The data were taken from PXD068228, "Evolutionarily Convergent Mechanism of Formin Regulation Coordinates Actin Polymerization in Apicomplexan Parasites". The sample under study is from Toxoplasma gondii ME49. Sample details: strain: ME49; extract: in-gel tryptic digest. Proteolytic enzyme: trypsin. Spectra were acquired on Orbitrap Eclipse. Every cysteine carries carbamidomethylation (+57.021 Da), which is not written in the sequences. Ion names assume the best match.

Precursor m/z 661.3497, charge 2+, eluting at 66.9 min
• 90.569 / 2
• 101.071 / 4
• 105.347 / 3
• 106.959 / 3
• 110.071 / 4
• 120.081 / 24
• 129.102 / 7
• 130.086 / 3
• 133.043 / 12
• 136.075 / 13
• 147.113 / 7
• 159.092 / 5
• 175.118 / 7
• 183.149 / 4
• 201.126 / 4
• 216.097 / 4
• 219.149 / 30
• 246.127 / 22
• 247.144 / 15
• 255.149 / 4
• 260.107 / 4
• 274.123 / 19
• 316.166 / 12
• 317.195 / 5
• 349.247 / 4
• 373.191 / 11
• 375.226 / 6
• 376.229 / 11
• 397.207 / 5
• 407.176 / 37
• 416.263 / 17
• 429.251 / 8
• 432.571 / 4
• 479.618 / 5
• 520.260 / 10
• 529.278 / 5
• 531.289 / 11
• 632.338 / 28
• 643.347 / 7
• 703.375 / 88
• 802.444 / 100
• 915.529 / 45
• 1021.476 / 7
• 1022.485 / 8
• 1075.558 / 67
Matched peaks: y1 (175.12), y3 (317.20), y4 (416.26), y5 (531.29), y6 (632.34), y7 (703.38), y8 (802.44), y9 (915.53), y10 (1075.56), b2 (247.14), b3 (407.18), b4 (520.26), y10-H2O²⁺ (529.28), a2 (219.15), internal CL-CO (246.13), internal VC (260.11), internal CL (274.12), internal VCL (373.19), immonium F (120.08), immonium C(cam) (133.04)
Leading candidate: FVCLVATDVAAR (0.99)
Modifications: only the fixed ones | Precursor error: -0.9 ppm | Backbone bonds with an ion: 9 of 11 | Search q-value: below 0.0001 | Observed mass: 1320.685 Da | Residues the ladder does not order: F1-V2